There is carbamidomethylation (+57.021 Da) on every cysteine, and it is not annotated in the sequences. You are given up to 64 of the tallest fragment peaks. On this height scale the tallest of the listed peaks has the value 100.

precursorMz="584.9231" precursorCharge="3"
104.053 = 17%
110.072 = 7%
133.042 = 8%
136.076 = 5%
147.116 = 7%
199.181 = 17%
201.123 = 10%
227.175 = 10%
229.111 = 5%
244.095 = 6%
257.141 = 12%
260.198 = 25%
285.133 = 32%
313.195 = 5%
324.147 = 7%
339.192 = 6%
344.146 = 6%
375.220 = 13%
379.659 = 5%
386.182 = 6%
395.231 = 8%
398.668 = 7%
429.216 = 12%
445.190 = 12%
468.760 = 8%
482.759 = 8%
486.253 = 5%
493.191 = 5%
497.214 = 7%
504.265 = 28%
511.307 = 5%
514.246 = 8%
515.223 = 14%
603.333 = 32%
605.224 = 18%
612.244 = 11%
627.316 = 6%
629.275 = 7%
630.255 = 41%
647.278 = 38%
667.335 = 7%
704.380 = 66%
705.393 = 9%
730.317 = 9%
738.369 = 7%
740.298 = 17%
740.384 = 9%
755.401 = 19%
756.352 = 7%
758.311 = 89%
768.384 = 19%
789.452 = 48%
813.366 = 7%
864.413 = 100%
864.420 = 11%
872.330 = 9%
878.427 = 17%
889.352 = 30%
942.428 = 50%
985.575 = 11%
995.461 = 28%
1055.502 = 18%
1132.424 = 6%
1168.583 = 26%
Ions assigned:
m/z 104.053: imm M
m/z 110.072: imm H
m/z 133.042: imm C(cam)
m/z 147.116: y1
m/z 201.123: internal TV
m/z 244.095: internal DQ
m/z 257.141: a2
m/z 260.198: y2
m/z 285.133: b2
m/z 344.146: internal VED
m/z 375.220: y3
m/z 379.659: b6^2
m/z 386.182: b3
m/z 445.190: internal TVED
m/z 486.253: y4-H2O
m/z 493.191: internal FTED
m/z 497.214: b4-H2O
m/z 504.265: y4
m/z 515.223: b4
m/z 603.333: y5
m/z 612.244: b5-H2O
m/z 630.255: b5
m/z 704.380: y6
m/z 730.317: a6
m/z 740.298: b6-H2O
m/z 758.311: b6
m/z 864.413: y7
m/z 872.330: b7-NH3
m/z 889.352: b7
m/z 995.461: y8
m/z 1132.424: b9-H2O
Suggested sequence: HFTEDQMCTVEDIK (99%)
Modifications: only the fixed ones
Molecular formula: C73H113N19O27S2
Precursor error: -1.1 ppm
Bonds covered: 12 of 13
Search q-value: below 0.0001
Protein: Actin-like protein 7A (ACTL7A, A0A8D0SCJ4)

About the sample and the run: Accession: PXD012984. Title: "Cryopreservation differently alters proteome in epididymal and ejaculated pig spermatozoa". Species: Sus scrofa domesticus. The sample: material: spermatozoa. Digest: trypsin. Spectra were acquired on TripleTOF 5600.